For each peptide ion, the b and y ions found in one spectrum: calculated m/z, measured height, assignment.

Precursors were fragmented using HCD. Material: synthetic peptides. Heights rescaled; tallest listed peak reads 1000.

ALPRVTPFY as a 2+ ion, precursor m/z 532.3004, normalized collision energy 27
182.081 [740] y1;
185.128 [220] b2;
319.703 [50] b6^2;
329.150 [70] y2;
368.229 [180] b7^2;
426.202 [300] y3;
438.282 [20] b4;
440.240 [220] y7^2;
441.763 [50] b8^2;
527.250 [30] y4;
537.351 [40] b5;
638.398 [570] b6;
782.420 [10] y6;
879.472 [1000] y7;
882.520 [940] b8

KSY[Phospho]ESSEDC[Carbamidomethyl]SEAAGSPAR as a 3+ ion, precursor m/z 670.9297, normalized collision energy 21
175.119 [20] y1;
279.653 [10] y6^2;
315.172 [50] y7^2;
343.209 [190] y3;
379.693 [30] y8^2;
423.209 [40] y9^2;
430.241 [170] y4;
459.164 [20] b3;
487.262 [1000] y5;
503.225 [50] y10^2;
503.674 [60] b8^2;
558.299 [610] y6;
560.738 [30] y11^2;
583.689 [90] b9^2;
588.207 [40] b4;
627.205 [70] b10^2;
629.337 [520] y7;
675.239 [40] b5;
691.726 [420] b11^2;
712.291 [10] y14^2;
727.245 [670] b12^2;
758.379 [130] y8;
762.271 [30] b6;
762.763 [530] b13^2;
791.274 [120] b14^2;
834.790 [90] b15^2;
845.411 [90] y9;
891.313 [70] b7;
1005.442 [10] y10;
1006.340 [70] b8;
1166.371 [90] b9;
1253.403 [40] b10;
1382.445 [30] b11

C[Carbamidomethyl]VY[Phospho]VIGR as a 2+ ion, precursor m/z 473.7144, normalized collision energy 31
175.119 [90] y1;
232.140 [250] y2;
260.106 [120] b2;
345.224 [200] y3;
393.699 [50] y6^2;
444.293 [190] y4;
503.136 [100] b3;
602.204 [40] b4;
687.323 [1000] y5;
786.391 [140] y6

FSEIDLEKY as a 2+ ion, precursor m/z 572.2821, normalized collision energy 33
182.081 [200] y1;
235.108 [570] b2;
310.176 [1000] y2;
364.150 [310] b3;
390.711 [20] y6^2;
439.219 [360] y3;
477.234 [40] b4;
552.303 [330] y4;
592.261 [100] b5;
667.330 [680] y5;
705.345 [20] b6;
780.414 [470] y6;
909.456 [560] y7;
996.488 [720] y8

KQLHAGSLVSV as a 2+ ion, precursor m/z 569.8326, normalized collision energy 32
118.086 [210] y1;
205.118 [1000] y2;
257.161 [20] b2;
304.187 [50] y3;
318.185 [60] b6^2;
361.701 [410] b7^2;
370.245 [50] b3;
418.243 [610] b8^2;
467.777 [220] b9^2;
507.304 [160] b4;
511.293 [140] b10^2;
561.324 [60] y6;
578.341 [100] b5;
635.362 [40] b6;
722.394 [310] b7;
769.420 [30] y8;
835.478 [850] b8;
882.504 [30] y9;
934.547 [680] b9;
1021.579 [100] b10

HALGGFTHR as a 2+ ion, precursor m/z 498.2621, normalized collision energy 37
175.119 [490] y1;
209.103 [960] b2;
312.178 [50] y2;
322.187 [50] b3;
413.226 [30] y3;
436.230 [20] b5;
617.315 [150] y5;
674.337 [510] y6;
684.346 [30] b7;
787.421 [1000] y7;
858.458 [740] y8

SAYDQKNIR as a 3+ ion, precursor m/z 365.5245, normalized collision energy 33
159.076 [308] b2;
175.119 [1000] y1;
288.203 [289] y2;
329.703 [96] y5^2;
387.217 [365] y6^2;
402.246 [865] y3;
468.749 [269] y7^2;
504.267 [58] y8^2;
530.341 [808] y4;
658.399 [731] y5;
773.426 [808] y6;
936.490 [38] y7